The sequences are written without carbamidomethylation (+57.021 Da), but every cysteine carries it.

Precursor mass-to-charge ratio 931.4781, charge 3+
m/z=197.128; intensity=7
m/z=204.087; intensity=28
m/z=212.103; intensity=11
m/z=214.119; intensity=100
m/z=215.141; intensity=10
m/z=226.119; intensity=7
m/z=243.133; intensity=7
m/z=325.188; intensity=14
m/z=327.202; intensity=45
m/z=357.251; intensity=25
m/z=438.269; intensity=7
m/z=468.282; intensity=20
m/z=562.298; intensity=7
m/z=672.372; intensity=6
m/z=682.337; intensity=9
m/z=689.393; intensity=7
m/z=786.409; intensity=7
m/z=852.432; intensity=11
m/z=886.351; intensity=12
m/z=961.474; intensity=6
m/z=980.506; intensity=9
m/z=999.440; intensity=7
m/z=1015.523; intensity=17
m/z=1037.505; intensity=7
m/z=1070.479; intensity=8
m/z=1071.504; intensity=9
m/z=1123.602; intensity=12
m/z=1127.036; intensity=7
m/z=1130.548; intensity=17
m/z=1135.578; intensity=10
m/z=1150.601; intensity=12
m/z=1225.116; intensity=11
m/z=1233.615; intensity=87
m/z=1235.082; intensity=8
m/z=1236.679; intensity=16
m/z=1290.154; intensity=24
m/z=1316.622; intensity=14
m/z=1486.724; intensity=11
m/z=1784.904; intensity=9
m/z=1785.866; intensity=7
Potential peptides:
1. NVLPVQGYHGIQGLWDTQNWT[Formyl]PLK (strong)
Mods: formylation on T21; Chemical formula: C129H190N34O36; Calculated mass: 2791.4082 Da; Share of listed intensity explained: 69%; Backbone bonds with an ion: 12 of 23; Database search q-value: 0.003; Neutral mass: 2791.412 Da; Order not fixed by the main ion series: N1-V2, P4-Q6, G7-Y8, G10-Q12, G13-L14, T17-Q18, W20-T21, P22-K24
Fragment assignments: 357.25 y3 | 672.37 y5 | 786.41 y6 | 1015.52 y8 | 1130.55 y9 | 1316.62 y10 | 1486.72 y12 | 1784.90 y15 | 961.47 y16++ | 1071.50 y18++ | 1233.62 y21++ | 1290.15 y22++ | 214.12 b2 | 327.20 b3 | 468.28 y4-H2O | 1127.04 y19-NH3++ | 1225.12 y21-NH3++ | 197.13 int. PV | 325.19 int. PVQ | 438.27 int. LPVQ

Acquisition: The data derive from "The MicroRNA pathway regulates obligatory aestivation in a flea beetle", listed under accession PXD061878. The sample derives from Psylliodes chrysocephalus. The study asks whether the microRNA pathway regulates obligatory summer dormancy (aestivation) in the cabbage stem flea beetle. Female adults fed dsRNA against Dicer-1 and Drosha, or control dsRNA against GFP, were sampled before aestivation (5 days) and during aestivation (15 days), with controls also at 30 days. Whole-body proteomes were compared by label-free quantification. The sample: material: whole body, adult females (pool of 4). The enzyme used for digestion was trypsin. Instrument used: Q Exactive. Fragmentation used: HCD.